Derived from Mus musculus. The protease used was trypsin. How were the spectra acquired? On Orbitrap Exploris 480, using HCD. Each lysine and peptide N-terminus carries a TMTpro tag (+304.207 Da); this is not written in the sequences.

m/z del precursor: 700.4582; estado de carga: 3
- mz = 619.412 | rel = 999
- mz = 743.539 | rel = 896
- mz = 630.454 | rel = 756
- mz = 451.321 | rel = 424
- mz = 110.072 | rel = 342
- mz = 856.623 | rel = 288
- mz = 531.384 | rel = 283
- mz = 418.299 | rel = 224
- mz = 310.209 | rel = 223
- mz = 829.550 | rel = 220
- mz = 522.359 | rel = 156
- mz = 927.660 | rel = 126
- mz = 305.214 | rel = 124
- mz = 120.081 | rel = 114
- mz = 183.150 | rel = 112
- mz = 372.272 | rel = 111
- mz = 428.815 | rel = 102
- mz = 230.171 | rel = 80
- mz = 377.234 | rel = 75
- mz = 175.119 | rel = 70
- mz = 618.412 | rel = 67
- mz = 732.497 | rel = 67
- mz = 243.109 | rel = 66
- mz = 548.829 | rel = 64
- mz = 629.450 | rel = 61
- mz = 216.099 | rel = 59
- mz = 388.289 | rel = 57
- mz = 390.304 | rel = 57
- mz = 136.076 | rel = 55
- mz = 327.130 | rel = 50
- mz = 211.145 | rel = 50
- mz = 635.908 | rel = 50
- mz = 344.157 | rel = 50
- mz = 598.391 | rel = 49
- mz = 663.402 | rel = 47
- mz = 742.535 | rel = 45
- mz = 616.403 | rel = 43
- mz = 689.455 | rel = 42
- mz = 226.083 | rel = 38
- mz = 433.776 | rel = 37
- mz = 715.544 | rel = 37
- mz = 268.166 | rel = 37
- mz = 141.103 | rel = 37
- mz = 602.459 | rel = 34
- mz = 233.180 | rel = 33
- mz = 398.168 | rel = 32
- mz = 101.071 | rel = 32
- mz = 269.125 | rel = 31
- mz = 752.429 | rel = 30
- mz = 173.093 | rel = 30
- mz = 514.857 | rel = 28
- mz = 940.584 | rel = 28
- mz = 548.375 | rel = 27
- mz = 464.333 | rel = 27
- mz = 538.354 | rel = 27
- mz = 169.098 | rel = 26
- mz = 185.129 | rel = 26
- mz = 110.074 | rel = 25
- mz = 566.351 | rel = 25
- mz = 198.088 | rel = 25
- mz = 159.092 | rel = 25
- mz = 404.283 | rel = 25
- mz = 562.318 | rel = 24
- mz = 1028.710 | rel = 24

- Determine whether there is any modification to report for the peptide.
  No.

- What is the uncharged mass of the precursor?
  M = (m/z − 1.00728) × 3 = 2098.353 Da.

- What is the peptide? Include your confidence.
  LLVILATNQPLPAK (prob. 99%)

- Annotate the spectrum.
  Q immonium at 101.071, int PA-CO at 141.103, int PA at 169.098, int AT at 173.093, int PL-CO at 183.150, int LA at 185.129, int TN-H2O at 198.088, int PL at 211.145, int TN at 216.099, int NQ at 243.109, cleaved tag at 305.214, y3++ at 310.209, int TNQ at 344.157, a1+ at 390.304, b1+ at 418.299, y1+ at 451.321, y2+ at 522.359, b2+ at 531.384, a3+ at 602.459, y3+ at 619.412, b3+ at 630.454, a4+ at 715.544, y4+ at 732.497, b4+ at 743.539, y5+ at 829.550, b5+ at 856.623, b6+ at 927.660, y6-NH3+ at 940.584, b7+ at 1028.710